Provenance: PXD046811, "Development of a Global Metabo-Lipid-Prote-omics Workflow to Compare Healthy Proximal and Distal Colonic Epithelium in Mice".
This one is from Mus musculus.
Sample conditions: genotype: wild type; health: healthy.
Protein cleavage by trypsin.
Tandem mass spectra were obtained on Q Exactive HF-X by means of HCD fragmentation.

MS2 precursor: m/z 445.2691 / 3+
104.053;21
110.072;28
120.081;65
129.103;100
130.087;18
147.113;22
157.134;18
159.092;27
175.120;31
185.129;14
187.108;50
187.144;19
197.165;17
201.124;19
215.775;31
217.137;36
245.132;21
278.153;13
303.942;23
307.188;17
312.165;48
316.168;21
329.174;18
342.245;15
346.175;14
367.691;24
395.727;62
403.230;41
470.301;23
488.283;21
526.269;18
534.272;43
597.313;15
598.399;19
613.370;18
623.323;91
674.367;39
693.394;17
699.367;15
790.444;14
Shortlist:
#1 KLLDKLPTFMK (almost certain, 99%)
Modifications: none | Chemical formula: C63H108N14O15S | Monoisotopic mass: 1332.7839 Da | Explained intensity: 39% | Backbone bonds with an ion: 6 of 10 | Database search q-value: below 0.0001 | Neutral mass: 1332.785 Da | Stretches of unproven order: K1-D4, T8-F9
Fragment annotation:
104.053	M immonium
120.081	F immonium
129.103	y_1-H2O
130.087	y_1-NH3
147.113	y_1
278.153	y_2
312.165	y_5 2+
346.175	internal PTF
470.301	b_4
526.269	y_4
598.399	b_5
623.323	y_5